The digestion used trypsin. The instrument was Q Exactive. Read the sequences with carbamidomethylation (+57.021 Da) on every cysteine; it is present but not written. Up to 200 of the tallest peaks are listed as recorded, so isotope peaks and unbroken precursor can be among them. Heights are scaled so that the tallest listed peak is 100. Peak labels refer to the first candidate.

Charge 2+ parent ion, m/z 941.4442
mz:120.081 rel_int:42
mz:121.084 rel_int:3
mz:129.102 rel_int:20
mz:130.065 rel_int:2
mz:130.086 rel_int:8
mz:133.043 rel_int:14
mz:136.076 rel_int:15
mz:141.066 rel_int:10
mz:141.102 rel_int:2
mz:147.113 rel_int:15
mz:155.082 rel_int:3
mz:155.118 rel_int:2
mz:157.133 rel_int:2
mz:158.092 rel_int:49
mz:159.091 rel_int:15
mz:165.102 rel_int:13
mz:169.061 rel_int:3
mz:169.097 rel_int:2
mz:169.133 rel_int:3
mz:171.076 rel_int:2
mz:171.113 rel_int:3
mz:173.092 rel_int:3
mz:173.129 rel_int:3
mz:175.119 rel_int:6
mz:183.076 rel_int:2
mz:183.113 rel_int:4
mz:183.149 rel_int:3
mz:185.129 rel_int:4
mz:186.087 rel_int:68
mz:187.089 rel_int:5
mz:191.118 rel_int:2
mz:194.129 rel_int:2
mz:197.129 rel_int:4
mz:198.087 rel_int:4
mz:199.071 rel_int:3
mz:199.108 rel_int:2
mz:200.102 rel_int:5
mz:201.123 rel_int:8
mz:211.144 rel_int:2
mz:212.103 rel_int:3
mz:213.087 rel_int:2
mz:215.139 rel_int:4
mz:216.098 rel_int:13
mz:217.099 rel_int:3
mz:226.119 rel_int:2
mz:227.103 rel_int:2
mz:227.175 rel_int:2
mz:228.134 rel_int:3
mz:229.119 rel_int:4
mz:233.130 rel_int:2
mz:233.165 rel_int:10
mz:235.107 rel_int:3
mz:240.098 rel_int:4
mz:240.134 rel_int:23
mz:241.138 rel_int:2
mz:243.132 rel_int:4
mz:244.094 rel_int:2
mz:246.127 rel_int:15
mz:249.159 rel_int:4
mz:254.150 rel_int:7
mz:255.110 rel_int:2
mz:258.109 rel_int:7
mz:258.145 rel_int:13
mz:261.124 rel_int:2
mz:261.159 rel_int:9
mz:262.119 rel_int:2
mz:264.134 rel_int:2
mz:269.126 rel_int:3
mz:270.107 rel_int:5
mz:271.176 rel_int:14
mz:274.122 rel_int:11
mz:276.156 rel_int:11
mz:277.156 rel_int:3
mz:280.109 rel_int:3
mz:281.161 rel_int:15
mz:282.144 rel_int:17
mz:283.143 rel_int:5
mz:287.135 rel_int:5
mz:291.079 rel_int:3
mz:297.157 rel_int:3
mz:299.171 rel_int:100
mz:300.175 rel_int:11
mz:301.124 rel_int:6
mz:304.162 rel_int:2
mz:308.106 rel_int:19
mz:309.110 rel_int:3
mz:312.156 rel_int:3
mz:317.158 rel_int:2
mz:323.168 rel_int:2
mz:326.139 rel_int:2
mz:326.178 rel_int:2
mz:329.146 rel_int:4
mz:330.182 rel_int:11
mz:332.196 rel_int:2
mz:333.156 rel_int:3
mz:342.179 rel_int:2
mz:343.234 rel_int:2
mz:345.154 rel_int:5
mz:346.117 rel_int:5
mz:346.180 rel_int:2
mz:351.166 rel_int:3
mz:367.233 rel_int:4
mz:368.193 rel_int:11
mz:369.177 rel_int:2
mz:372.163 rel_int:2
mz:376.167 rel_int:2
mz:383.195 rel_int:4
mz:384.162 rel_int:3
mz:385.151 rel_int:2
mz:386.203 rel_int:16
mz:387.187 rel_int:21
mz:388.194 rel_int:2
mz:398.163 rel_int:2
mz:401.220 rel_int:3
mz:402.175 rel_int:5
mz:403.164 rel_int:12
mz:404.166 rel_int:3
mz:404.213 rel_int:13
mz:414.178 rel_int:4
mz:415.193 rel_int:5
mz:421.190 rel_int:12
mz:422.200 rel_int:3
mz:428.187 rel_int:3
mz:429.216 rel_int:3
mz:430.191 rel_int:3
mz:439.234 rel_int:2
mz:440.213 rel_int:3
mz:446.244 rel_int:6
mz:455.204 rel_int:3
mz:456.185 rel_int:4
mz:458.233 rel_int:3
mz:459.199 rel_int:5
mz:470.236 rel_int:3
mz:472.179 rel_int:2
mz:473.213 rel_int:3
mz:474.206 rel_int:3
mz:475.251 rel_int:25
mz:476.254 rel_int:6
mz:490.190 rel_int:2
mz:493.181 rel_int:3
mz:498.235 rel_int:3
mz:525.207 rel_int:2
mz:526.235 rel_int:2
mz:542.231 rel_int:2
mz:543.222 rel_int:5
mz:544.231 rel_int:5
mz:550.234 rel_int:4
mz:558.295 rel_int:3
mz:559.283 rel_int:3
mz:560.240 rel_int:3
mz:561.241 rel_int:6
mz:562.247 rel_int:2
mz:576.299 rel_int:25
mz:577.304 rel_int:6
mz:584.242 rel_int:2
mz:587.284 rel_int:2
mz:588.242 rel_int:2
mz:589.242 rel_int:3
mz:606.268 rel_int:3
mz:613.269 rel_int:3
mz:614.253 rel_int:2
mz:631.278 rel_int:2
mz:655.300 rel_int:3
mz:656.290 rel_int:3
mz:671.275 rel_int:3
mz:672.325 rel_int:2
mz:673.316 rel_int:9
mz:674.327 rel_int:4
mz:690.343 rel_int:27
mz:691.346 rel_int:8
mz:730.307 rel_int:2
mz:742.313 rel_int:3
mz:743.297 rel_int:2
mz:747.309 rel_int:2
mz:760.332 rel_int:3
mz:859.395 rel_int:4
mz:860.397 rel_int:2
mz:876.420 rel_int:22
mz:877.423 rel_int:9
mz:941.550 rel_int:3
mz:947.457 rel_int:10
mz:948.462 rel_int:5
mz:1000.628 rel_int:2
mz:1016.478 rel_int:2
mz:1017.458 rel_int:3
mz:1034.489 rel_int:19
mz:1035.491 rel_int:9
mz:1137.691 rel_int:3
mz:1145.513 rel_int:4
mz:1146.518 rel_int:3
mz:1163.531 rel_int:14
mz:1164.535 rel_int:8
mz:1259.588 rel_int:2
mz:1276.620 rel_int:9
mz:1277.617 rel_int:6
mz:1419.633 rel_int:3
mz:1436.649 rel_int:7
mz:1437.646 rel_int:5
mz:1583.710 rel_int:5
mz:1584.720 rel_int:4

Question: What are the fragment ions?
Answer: 147.113 y1 | 276.156 y2 | 404.213 y3 | 475.251 y4 | 576.299 y5 | 690.343 y6 | 876.420 y7 | 947.457 y8 | 1034.489 y9 | 1163.531 y10 | 1276.620 y11 | 1436.649 y12 | 1583.710 y13 | 186.087 b2 | 299.171 b3 | 446.244 b4 | 606.268 b5 | 129.102 y1-H2O | 130.086 y1-NH3 | 258.145 y2-H2O | 386.203 y3-H2O | 387.187 y3-NH3 | 672.325 y6-H2O | 673.316 y6-NH3 | 859.395 y7-NH3 | 1016.478 y9-H2O | 1017.458 y9-NH3 | 1145.513 y10-H2O | 1259.588 y11-NH3 | 1419.633 y12-NH3 | 169.061 b2-NH3 | 281.161 b3-H2O | 282.144 b3-NH3 | 429.216 b4-NH3 | 589.242 b5-NH3 | 158.092 a2 | 271.176 a3 | 155.082 int. TA-H2O | 157.133 int. AL-CO | 173.092 int. TA | 185.129 int. AL | 198.087 int. NT-H2O | 200.102 int. AQ | 215.139 int. LE-CO | 216.098 int. NT | 233.165 int. LF-CO | 240.098 int. QE-H2O | 243.132 int. LE | 246.127 int. CL-CO | 258.109 int. QE | 261.159 int. LF | 269.126 int. NTA-H2O | 274.122 int. CL | 287.135 int. NTA | 308.106 int. FC | 329.146 int. AQE | 332.196 int. ALF | 345.154 int. SAW | 372.163 int. AWN | 402.175 int. WNT | 403.164 int. CLE | 415.193 int. NTAQ | 421.190 int. LFC | 430.191 int. TAQE | 459.199 int. SAWN | 473.213 int. AWNT | 550.234 int. FCLE | 120.081 Imm-F | 133.043 Imm-C(cam) | 159.091 Imm-W | 121.084 Imm-F iso1 | 187.089 b2 iso1 | 217.099 int. NT iso1 | 277.156 y2 iso1 | 300.175 b3 iso1 | 309.110 int. FC iso1 | 388.194 y3-NH3 iso1 | 404.166 int. CLE iso1 | 476.254 y4 iso1 | 577.304 y5 iso1 | 691.346 y6 iso1 | 860.397 y7-NH3 iso1 | 877.423 y7 iso1 | 948.462 y8 iso1 | 1035.491 y9 iso1 | 1146.518 y10-H2O iso1 | 1164.535 y10 iso1 | 1277.617 y11 iso1 | 1437.646 y12 iso1 | 1584.720 y13 iso1

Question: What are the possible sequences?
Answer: NALFCLESAWNTAQEK, probability 99%

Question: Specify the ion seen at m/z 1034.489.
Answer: At m/z 1034.489: y9, corresponding to the last 9 residues (SAWNTAQEK), charge 1+.

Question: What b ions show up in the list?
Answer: b2, b3, b4 and b5.

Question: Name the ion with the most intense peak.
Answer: Peak m/z 299.171 -> b3: the first 3 residues (NAL), charge 1+.

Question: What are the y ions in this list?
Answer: y1, y2, y3, y4, y5, y6, y7, y8, y9, y10, y11, y12 and y13.